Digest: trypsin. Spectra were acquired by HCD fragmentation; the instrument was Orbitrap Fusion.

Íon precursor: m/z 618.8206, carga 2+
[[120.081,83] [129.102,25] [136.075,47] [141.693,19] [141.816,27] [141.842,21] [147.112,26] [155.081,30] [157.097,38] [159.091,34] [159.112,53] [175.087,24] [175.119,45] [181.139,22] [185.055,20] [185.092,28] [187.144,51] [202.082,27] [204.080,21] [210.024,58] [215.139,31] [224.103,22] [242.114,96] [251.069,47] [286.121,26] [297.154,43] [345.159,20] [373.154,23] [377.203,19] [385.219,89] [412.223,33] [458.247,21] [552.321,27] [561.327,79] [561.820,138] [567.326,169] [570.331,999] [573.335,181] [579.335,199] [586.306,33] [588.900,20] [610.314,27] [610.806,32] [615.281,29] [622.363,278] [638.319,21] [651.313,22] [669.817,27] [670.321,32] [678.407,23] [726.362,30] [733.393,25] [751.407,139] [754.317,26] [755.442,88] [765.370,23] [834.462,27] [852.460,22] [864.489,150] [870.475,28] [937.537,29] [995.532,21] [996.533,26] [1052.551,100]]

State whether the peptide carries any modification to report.
Yes, report a heavy SILAC label on R12.

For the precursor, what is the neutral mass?
1235.627 Da, found by subtracting 1.00728 from the m/z and multiplying the difference by 2.

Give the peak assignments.
y(1) = 181.14, y(4) = 412.22, y(6) = 622.36, y(7) = 751.41, y(8) = 864.49, y(9) = 995.53, y(10) = 1052.55, b(2) = 185.09, b(3) = 242.11, b(4) = 373.15, b(6) = 615.28, y(7)-H2O = 733.39, b(3)-H2O = 224.10, a(2) = 157.10, a(4) = 345.16, p-NH3^2 = 610.31, int. PGM = 286.12

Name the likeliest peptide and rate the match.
{"SPGMLEPLGSSR[+6.0201]": "99%"}

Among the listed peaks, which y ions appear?
y1, y4, y6, y7, y8, y9 and y10.

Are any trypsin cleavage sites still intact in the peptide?
None were missed.

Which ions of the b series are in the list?
b2, b3, b4 and b6.

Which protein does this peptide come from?
Serine/arginine repetitive matrix protein 2 (SRRM2, Q9UQ35), residues 2132 to 2143.